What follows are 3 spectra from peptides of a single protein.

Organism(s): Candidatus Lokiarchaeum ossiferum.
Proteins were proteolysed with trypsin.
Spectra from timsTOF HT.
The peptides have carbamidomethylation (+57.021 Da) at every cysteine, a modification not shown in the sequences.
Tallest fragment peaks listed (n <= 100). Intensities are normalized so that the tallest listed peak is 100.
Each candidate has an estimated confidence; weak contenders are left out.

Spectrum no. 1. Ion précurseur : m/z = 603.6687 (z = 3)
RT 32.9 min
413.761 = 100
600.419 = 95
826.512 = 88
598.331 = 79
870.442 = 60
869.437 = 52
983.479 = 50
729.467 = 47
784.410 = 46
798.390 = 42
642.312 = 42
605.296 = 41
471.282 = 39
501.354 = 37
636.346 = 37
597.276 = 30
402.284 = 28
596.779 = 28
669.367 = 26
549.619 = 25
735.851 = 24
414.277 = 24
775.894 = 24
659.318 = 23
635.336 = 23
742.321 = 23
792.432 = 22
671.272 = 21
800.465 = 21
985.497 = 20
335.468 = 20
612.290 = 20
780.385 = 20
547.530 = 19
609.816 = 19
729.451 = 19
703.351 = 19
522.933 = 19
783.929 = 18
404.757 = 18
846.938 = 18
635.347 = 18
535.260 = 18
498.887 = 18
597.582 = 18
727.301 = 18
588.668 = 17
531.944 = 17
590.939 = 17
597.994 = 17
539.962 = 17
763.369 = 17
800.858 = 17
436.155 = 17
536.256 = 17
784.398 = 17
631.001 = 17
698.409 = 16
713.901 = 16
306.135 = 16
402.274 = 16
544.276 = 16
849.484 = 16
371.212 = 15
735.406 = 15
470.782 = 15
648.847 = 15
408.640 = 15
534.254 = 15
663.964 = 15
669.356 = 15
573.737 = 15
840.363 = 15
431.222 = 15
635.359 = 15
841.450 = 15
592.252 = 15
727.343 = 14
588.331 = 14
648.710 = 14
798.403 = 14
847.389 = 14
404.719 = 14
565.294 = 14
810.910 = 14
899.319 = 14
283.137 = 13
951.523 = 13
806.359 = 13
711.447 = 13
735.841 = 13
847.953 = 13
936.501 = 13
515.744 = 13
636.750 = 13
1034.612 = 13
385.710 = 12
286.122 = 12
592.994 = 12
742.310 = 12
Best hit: KITEYYANPEVVVRK (confident, 99%)
Assigned peaks:
ion	m/z
y3+	402.284
y4+	501.354
y5+	600.419
y6+	729.467
y7+	826.512
y7++	413.761
y8++	470.782
y11++	669.367
y13++	784.410
b5+	635.336
b6+	798.403
b7+	869.437
b8+	983.479
b10++	605.296
y6-H2O+	711.447
y7-H2O++	404.757
y13-NH3++	775.894
b6-H2O+	780.385
b10-NH3++	596.779
a7+	841.450
precursor-NH3+++	597.994
b10-NH3++ 13C	597.276

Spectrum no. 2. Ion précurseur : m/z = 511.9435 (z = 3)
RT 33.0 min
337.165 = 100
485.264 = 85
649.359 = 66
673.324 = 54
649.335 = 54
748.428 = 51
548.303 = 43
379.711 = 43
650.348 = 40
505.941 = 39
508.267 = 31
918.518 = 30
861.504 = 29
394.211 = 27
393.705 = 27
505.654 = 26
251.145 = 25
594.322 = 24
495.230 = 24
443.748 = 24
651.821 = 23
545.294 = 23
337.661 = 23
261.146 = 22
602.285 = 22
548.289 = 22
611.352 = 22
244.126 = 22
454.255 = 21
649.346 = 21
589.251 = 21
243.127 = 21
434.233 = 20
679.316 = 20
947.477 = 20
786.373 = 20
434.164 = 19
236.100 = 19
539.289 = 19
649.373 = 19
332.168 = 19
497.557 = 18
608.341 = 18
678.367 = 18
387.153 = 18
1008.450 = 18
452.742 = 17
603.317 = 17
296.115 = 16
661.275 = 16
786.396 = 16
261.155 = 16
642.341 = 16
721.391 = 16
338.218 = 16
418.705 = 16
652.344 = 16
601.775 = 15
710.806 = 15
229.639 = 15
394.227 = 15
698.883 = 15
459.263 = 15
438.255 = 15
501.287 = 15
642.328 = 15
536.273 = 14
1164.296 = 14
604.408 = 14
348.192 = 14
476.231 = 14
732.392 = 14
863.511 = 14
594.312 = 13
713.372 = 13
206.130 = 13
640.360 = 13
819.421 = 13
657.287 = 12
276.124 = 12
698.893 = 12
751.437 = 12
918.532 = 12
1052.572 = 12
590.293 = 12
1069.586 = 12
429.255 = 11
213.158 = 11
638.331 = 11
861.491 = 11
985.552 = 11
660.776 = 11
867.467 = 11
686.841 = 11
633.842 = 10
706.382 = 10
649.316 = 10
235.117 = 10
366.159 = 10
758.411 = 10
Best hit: HLPHMGIVTTVSNK (confident, 99%)
Assigned peaks:
ion	m/z
y2+	261.155
y3+	348.192
y5+	548.303
y6+	649.346
y7+	748.428
y8+	861.504
y9+	918.532
y12++	642.341
y13++	698.883
b2+	251.145
b4+	485.264
b6+	673.324
b6++	337.165
b7+	786.396
b7++	393.705
y2-NH3+	244.126
b8-H2O+	867.467
b8-H2O++	434.233
a7+	758.411
precursor-H2O+++	505.941
int. PHM	366.159
b7++ 13C	394.211

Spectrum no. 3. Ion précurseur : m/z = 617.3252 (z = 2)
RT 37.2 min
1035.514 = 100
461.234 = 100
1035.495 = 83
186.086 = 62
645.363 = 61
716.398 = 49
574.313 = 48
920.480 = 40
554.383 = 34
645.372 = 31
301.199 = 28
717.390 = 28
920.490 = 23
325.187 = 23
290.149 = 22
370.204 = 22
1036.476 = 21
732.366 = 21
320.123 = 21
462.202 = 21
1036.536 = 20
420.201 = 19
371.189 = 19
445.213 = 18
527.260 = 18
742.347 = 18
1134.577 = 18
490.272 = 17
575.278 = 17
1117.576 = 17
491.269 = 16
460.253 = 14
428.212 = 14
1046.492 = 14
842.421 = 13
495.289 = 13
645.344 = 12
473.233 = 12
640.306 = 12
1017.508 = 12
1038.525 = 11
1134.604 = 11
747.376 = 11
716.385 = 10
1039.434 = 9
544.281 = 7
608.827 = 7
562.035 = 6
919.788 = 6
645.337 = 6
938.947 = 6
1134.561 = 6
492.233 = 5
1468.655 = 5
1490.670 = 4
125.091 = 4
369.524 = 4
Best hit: VVDGFAAINAEK (confident, 99%)
Assigned peaks:
ion	m/z
y4+	461.234
y5+	574.313
y6+	645.363
y7+	716.398
y9+	920.480
y10+	1035.514
y11+	1134.577
b4+	371.189
y10-H2O+	1017.508
int. FAA	290.149
int. DGF	320.123
int. INAE	428.212

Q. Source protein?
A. GTP 3',8-cyclase (NEF87_000832, A0ABY6HNS9).

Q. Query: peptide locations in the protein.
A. VVDGFAAINAEK (180-191), HLPHMGIVTTVSNK (197-210), KITEYYANPEVVVRK (303-317).

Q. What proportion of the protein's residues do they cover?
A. The protein has 396 residues and they cover 41 of them (10%).